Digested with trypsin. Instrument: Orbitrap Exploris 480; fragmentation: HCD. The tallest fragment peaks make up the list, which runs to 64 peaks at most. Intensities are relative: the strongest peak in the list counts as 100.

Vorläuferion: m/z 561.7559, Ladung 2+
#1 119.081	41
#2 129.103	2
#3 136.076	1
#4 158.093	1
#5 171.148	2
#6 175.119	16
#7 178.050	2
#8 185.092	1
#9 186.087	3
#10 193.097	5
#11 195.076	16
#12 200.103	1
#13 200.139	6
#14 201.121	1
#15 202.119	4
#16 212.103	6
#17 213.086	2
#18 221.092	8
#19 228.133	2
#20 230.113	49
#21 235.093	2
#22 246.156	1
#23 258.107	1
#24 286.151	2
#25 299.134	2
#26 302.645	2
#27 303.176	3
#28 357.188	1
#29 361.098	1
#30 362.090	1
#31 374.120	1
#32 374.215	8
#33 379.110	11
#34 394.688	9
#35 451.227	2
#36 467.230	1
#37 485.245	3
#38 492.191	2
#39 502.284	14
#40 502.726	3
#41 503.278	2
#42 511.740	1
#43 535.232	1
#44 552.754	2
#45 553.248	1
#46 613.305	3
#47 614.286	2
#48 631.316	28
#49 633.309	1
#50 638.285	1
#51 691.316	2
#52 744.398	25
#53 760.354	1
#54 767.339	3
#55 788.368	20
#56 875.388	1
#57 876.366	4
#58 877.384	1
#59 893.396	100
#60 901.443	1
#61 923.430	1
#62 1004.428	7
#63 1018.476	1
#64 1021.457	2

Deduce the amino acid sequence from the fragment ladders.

From precursor m/z 561.7559 and charge 2+, the neutral mass comes to 1121.497 Da.

We read the y series from the C-terminus, starting from water plus a proton (19.018):
y1 175.119: +156.101 = R
y2 303.176: +128.057 = Q
y3 374.215: +71.039 = A
y5 631.316: +257.101 = a gap, perhaps A + W, or E + Q
y6 744.398: +113.082 = L/I
y7 893.396: +148.998 = C(+45.99)
y8 1021.457: +128.061 = Q
From the end of the y ladder to the whole peptide (MH+): 101.05 = T

Reading the b ions from the N-terminus, with a proton (1.007) as the start:
b2 230.113: +229.106 = a gap, perhaps Q + T
b3 379.110: +148.997 = C(+45.99)
b4 492.191: +113.081 = L/I

Reading, N- to C-terminus: TQC[Methylthio]L{257.101}AQR (unresolved stretches are given as masses). L is written for L/I.

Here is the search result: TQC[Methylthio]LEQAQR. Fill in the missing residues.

EQ accounts for the 257.101 gap (calc. 257.101).
Peptide mass: 1121.496 Da (calculated).

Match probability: 0.99
Assigned peaks: 175.119 y_1 | 303.176 y_2 | 374.215 y_3 | 631.316 y_5 | 744.398 y_6 | 893.396 y_7 | 1021.457 y_8 | 230.113 b_2 | 379.110 b_3 | 492.191 b_4 | 158.093 y_1-NH3 | 286.151 y_2-NH3 | 357.188 y_3-NH3 | 485.245 y_4-NH3 | 613.305 y_5-H2O | 614.286 y_5-NH3 | 875.388 y_7-H2O | 876.366 y_7-NH3 | 1004.428 y_8-NH3 | 212.103 b_2-H2O | 213.086 b_2-NH3 | 361.098 b_3-H2O | 202.119 a_2 | 552.754 precursor-H2O^2+ | 200.103 internal-QA | 258.107 internal-EQ